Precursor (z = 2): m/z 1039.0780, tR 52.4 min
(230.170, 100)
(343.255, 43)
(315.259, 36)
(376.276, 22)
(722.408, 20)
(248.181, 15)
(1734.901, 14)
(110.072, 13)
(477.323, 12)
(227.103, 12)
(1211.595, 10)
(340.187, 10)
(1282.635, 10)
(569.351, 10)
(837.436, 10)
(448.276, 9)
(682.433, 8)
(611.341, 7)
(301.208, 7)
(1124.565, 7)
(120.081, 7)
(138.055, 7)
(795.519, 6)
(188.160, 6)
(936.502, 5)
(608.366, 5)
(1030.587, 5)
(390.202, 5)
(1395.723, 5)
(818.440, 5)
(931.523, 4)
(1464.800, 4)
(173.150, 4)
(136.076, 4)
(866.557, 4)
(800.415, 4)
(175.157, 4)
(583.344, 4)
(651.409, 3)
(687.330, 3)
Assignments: 376.276: y1, 477.323: y2, 608.366: y3, 722.408: y4, 837.436: y5, 936.502: y6, 1124.565: y8, 1211.595: y9, 1282.635: y10, 1395.723: y11, 1734.901: y14, 343.255: b1, 569.351: b3, 682.433: b4, 795.519: b5, 866.557: b6, 315.259: a1, 227.103: int PE, 340.187: int PEL, 611.341: int PELLAS, 230.170: cleaved tag
Candidates:
* (tmt)-IPELLASGMVDNMTK(tmt)	near certain
Mods: a TMT 6/10/11-plex tag on the N-terminus and a TMT 6/10/11-plex tag on K15; Elemental formula: C85[13C]8H159N19[15N]2O27S2; Calculated mass: 2076.1365 Da; Bond coverage: 12 of 14; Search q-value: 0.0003; From protein: Leukocyte elastase inhibitor (SERPINB1, P30740); Protein positions: 144-158; Organism: Homo sapiens; Neutral mass: 2076.141 Da; Stretches of unproven order: P2-E3, G8-M9

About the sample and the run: Biological source: Homo sapiens. Proteolysis: trypsin. Fragment spectra were generated by HCD and measured on Q Exactive.